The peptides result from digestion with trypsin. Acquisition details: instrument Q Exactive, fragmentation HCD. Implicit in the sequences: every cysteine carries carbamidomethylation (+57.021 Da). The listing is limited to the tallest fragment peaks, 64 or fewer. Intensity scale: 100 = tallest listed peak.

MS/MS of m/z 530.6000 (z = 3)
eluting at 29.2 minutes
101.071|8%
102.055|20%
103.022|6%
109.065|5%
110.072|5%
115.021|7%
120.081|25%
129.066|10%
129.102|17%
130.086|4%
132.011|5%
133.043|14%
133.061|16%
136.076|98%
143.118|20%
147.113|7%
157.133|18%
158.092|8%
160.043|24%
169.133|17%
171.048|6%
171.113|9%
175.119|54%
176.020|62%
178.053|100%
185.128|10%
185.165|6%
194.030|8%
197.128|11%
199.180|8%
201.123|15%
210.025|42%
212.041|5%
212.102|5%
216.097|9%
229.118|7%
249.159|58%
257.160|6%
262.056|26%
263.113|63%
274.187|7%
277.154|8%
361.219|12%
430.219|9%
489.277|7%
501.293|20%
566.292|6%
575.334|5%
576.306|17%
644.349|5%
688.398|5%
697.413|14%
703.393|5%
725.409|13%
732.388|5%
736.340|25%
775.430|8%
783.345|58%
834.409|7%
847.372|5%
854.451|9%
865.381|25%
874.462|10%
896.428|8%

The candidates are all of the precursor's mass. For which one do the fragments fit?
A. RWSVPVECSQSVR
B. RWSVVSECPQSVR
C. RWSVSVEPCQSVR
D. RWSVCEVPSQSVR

RWSVPVECSQSVR, labeled A. Ion types: b and y; matched: 10 for A, 5 for B, 5 for C and 6 for D.

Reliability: near certain, 99%
Marked peaks:
| m/z | ion |
|---|---|
| 101.071 | immonium Q |
| 102.055 | immonium E |
| 133.043 | immonium C(cam) |
| 158.092 | y_1-NH3 |
| 175.119 | y_1 |
| 257.160 | y_2-NH3 |
| 274.187 | y_2 |
| 361.219 | y_3 |
| 430.219 | b_3 |
| 489.277 | y_4 |
| 576.306 | y_5 |
| 697.413 | a_6 |
| 725.409 | b_6 |
| 736.340 | y_6 |
| 847.372 | y_7-H2O |
| 854.451 | b_7 |
| 865.381 | y_7 |